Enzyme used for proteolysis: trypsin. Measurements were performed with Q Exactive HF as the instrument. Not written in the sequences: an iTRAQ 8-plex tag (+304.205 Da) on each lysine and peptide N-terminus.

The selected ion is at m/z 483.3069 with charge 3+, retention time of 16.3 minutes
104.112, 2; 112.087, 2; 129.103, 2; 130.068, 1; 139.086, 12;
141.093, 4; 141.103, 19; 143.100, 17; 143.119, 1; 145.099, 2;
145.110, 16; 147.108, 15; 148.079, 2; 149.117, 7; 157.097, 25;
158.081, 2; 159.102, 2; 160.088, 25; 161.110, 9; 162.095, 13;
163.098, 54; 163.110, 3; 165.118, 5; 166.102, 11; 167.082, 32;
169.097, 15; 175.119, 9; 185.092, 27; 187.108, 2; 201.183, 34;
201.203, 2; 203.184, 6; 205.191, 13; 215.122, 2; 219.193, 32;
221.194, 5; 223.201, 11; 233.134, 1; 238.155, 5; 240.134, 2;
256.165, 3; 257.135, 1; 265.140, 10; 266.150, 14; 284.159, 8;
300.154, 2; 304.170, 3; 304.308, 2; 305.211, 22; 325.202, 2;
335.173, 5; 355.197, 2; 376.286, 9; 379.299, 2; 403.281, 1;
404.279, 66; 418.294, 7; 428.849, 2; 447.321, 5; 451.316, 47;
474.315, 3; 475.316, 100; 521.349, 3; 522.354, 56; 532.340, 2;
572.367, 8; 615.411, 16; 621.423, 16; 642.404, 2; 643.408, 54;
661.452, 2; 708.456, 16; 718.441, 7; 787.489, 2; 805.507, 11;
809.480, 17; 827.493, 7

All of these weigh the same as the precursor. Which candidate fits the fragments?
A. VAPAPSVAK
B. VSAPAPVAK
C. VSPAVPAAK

VAPAPSVAK (A).

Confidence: near certain, 99%
Assignments: 141.103 internal AP-CO; 157.097 internal PS-CO; 167.082 internal PS-H2O; 169.097 internal AP; 185.092 internal PS; 187.108 internal SV; 240.134 internal APA; 266.150 internal PAP; 284.159 internal PSV; 305.211 whole tag; 325.202 y7+++; 355.197 internal APSV; 376.286 a1; 404.279 b1; 447.321 a2; 451.316 y1; 475.316 b2; 522.354 y2; 572.367 b3; 615.411 a4; 621.423 y3; 643.408 b4; 708.456 y4; 787.489 y5-H2O; 805.507 y5; 809.480 b6-H2O; 827.493 b6